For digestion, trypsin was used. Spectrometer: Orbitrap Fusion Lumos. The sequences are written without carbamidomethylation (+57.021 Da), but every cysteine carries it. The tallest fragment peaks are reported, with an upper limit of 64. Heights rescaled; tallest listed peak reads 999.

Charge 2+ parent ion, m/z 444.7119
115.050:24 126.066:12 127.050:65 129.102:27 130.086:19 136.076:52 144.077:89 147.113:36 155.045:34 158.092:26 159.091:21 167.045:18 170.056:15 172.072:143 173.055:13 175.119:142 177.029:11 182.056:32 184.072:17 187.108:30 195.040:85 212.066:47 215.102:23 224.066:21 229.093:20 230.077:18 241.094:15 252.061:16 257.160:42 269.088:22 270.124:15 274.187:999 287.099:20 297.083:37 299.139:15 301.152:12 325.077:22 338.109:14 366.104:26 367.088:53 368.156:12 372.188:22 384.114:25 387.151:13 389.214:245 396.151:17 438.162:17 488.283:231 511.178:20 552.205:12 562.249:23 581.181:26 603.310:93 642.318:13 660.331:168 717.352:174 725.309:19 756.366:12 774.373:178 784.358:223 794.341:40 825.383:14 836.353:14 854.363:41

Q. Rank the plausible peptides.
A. NGGGDVDVR (near certain, 99%)

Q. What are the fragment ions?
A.
mz,ion
115.050,GG internal
144.077,a_2
155.045,b_2-NH3
158.092,y_1-NH3
172.072,b_2
173.055,GD internal
175.119,y_1
187.108,DV-CO internal
212.066,b_3-NH3
215.102,DV internal
229.093,b_3
230.077,GGD internal
257.160,y_2-NH3
269.088,b_4-NH3
274.187,y_2
287.099,GGGD internal
372.188,y_3-NH3
384.114,b_5-NH3
387.151,GDVD internal
389.214,y_3
488.283,y_4
603.310,y_5
642.318,y_6-H2O
660.331,y_6
717.352,y_7
756.366,y_8-H2O
774.373,y_8